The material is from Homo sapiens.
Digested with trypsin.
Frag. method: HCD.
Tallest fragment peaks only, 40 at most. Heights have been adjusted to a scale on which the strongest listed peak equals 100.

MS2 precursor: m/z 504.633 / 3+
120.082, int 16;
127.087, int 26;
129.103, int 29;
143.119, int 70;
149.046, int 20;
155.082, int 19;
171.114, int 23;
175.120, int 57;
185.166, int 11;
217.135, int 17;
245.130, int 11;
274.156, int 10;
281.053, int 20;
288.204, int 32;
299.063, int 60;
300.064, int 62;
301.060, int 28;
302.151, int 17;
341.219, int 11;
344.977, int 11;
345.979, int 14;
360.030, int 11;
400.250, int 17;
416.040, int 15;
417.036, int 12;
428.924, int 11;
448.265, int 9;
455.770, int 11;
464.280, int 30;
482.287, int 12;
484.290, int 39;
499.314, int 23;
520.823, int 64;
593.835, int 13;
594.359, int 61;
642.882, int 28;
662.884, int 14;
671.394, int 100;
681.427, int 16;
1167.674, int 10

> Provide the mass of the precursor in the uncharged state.
(m/z − 1.00728) × 3 = 1510.877 Da.

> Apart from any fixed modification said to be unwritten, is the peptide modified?
No modification to report.

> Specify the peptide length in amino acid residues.
A total of 14 residues.

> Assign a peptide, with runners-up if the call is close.
GLGPFLQTAKPARR, probability 99%

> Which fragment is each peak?
imm F	120.08
int(GP-CO)	127.09
a2	143.12
int(GP)	155.08
b2	171.11
y1	175.12
int(PF-CO)	217.14
int(PF)	245.13
int(GPF)	302.15
y7^2	400.25
y11^3	428.92
y8-NH3^2	455.77
y8^2	464.28
y4-NH3	482.29
y4	499.31
y9^2	520.82
y10^2	594.36
y11^2	642.88
y12-NH3^2	662.88
y12^2	671.39